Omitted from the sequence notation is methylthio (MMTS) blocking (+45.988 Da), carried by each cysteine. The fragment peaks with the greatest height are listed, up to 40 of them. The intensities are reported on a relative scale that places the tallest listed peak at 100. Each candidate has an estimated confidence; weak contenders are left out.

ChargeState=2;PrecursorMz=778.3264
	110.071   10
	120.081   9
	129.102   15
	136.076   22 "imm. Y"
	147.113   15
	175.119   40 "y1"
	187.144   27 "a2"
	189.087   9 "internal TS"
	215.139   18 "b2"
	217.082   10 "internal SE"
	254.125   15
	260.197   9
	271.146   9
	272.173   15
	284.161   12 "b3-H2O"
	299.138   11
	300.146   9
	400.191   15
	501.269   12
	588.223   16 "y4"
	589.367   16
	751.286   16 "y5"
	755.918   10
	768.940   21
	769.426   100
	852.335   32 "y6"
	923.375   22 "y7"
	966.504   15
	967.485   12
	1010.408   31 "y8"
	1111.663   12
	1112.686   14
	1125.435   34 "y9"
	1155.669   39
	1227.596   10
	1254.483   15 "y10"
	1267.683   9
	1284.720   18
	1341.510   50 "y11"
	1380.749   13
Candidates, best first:
* LTSEDSATYYCTR - very strong
Molecular formula: C64H98N16O25S2; Theoretical neutral mass: 1554.6330 Da; Precursor mass error: +3.3 ppm; Bond coverage: 9 of 12; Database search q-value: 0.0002; Neutral mass: 1554.638 Da; Residues the ladder does not order: L1-T2, Y10-T12

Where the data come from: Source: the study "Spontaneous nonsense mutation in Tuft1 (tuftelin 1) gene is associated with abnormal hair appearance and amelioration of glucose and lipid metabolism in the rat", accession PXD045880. Derived from Rattus norvegicus. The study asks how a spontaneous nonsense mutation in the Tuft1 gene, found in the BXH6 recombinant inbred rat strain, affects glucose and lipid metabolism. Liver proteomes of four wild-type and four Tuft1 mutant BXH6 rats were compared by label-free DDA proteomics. Sample details: strain: BXH6 recombinant inbred; material: liver; genotype: wild type. Digested with trypsin. Fragmentation: HCD; instrument: Orbitrap Exploris 480.